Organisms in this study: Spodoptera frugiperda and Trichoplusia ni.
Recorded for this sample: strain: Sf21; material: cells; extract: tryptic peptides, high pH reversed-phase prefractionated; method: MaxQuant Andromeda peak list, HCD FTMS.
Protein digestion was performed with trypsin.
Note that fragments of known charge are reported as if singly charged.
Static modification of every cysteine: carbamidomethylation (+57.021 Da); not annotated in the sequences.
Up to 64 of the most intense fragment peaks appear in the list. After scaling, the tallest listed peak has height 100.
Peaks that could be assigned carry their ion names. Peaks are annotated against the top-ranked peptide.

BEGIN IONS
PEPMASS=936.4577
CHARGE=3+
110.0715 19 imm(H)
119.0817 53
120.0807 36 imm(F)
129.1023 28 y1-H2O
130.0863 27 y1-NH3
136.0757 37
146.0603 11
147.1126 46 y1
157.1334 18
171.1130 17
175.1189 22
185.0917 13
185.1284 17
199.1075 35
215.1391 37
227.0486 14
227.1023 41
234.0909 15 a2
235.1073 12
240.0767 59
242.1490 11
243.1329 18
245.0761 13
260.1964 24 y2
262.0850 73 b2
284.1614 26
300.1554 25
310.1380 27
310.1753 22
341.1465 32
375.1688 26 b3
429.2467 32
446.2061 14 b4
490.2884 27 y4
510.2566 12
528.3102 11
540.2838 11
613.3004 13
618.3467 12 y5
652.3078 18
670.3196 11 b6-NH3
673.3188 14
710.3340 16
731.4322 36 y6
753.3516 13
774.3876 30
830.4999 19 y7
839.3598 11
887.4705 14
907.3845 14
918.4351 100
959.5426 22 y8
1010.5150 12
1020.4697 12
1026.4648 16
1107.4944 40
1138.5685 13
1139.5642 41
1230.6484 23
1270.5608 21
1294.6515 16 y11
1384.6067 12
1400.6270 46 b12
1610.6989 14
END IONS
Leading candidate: TCLALQDHGFQEISTM(+15.99)EVLQTEIK
ID confidence: confident, 99%
Not ruled out: none
Chemical formula: C120H195N31O42S2
Mass error: -0.2 ppm
Protein: tRNA (adenine(58)-N(1))-methyltransferase catalytic subunit TRMT61A (LOC118278204, A0A9R0DZT0)
Protein positions: 225-248
Species: Spodoptera frugiperda
Order not shown by the fragments: T1-C2, L5-E12, S14-M16, T21-E22